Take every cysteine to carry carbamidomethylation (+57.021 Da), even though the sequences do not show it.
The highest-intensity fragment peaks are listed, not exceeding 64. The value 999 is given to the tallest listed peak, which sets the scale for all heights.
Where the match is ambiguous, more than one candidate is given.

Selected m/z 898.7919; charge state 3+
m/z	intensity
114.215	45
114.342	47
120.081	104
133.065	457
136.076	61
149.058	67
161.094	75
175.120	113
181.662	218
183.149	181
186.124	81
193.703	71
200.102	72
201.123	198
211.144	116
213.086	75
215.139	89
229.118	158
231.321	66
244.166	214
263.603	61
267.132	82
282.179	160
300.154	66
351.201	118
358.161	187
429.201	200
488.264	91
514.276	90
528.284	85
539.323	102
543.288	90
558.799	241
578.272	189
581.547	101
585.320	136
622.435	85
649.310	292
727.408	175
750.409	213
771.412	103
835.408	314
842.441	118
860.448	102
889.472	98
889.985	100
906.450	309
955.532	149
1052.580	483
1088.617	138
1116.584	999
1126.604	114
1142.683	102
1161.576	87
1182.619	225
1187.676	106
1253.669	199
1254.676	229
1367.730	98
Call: TLATGIYAAGDCTGLLPLASVAAM(ox)QGR
Confidence: fairly high
Alternatives: none in contention
PTMs: oxidation on M24
Elemental formula: C115H192N32O38S2
Precursor mass error: +0.8 ppm
Intensity explained: 40%
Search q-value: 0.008
Species: Mycobacterium tuberculosis
Peak labels: [(1116.58, "y_11"), (1052.58, "y_11-CH4SO"), (835.41, "y_8"), (906.45, "y_9"), (649.31, "y_6"), (558.80, "y_11(2+)"), (578.27, "y_5"), (282.18, "int PLA"), (955.53, "y_10-CH4SO"), (175.12, "y_1"), (771.41, "y_8-CH4SO"), (539.32, "b_6-H2O"), (514.28, "y_5-CH4SO"), (215.14, "b_2"), (200.10, "int AAG"), (136.08, "imm. Y")]

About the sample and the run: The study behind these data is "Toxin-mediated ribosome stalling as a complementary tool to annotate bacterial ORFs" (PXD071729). Species of origin: Mycobacterium tuberculosis H37Rv. Protein digestion was performed with trypsin. Mass spectrometer: Orbitrap Eclipse.